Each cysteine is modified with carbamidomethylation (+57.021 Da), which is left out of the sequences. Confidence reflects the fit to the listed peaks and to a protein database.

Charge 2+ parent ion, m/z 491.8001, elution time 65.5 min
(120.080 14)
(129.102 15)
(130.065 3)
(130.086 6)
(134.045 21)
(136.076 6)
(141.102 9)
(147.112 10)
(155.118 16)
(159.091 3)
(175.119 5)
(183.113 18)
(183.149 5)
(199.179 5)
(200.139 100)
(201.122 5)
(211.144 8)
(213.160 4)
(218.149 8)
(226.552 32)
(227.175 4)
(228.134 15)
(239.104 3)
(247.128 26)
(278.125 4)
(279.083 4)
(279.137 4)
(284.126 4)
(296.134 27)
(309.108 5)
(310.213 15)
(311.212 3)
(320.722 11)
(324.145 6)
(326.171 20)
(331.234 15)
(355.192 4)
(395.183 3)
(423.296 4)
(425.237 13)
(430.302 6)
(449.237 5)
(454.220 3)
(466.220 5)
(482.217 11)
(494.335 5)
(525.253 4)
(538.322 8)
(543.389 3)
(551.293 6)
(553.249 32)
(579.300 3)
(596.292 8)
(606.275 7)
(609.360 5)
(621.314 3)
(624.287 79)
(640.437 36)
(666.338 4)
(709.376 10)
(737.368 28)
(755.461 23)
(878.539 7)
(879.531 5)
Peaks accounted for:
y1	147.112
y2	218.149
y3	331.234
y4	430.302
y5	543.389
y6	640.437
y6^2	320.722
y7	755.461
b2	228.134
y1-H2O	129.102
y1-NH3	130.086
y2-NH3	201.122
a2	200.139
int(PLV)	310.213
int(IDP)	326.171
int(PLVL)	423.296
int(DPLV)	425.237
int(PLVLA)	494.335
Putative IDs:
- NIDPLVLAK (almost certain, 99%)
Calculated mass: 981.5859 Da; Error: -0.2 ppm; From protein: Spermidine/putrescine ABC transporter substrate-binding protein (CBS1_06005, A0AAE5XCF3); Organism: Fervidobacterium changbaicum; Observed mass: 981.586 Da

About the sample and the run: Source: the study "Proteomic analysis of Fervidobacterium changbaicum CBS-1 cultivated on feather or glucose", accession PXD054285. The sample was taken from Fervidobacterium changbaicum. Conditions of this sample: strain: CBS-1; genome: CP026721. Proteins were proteolysed with trypsin. The spectra were recorded on Orbitrap Exploris 480.